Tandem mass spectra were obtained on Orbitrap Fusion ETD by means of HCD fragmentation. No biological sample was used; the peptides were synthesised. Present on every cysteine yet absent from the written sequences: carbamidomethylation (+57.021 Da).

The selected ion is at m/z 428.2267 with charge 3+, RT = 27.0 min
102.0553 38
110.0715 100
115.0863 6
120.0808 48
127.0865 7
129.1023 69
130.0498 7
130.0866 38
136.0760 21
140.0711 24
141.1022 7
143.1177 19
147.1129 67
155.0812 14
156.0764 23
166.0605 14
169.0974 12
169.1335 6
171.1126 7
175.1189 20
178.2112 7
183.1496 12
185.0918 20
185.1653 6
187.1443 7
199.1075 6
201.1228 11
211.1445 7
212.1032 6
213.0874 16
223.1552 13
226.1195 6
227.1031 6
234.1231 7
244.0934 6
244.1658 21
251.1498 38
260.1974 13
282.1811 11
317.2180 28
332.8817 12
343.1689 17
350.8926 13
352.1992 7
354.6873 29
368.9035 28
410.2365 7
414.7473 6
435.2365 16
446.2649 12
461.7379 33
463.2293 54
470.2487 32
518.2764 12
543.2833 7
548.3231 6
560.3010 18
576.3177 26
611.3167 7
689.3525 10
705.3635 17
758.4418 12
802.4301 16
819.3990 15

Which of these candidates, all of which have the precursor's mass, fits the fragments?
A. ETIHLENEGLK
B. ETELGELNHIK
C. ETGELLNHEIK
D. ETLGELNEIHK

A; ETIHLENEGLK. Match counts for b and y ions: 8 for A, 2 for B, 2 for C and 2 for D.

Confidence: 0.99
Fragment assignments:
* 102.0553 = a1+
* 110.0715 = imm H
* 129.1023 = y1-H2O+
* 130.0866 = y1-NH3+
* 143.1177 = GL-CO internal
* 147.1129 = y1+
* 171.1126 = GL internal
* 213.0874 = b2-H2O+
* 223.1552 = IH-CO internal
* 244.0934 = EN internal
* 251.1498 = IH internal
* 260.1974 = y2+
* 317.2180 = y3+
* 352.1992 = TIH internal
* 446.2649 = y4+
* 461.7379 = y8-NH3++
* 463.2293 = b4-H2O+
* 470.2487 = y8++
* 518.2764 = y9-NH3++
* 543.2833 = y5-NH3+
* 560.3010 = y5+
* 576.3177 = b5-H2O+
* 689.3525 = y6+
* 705.3635 = b6-H2O+
* 802.4301 = y7+
* 819.3990 = b7-H2O+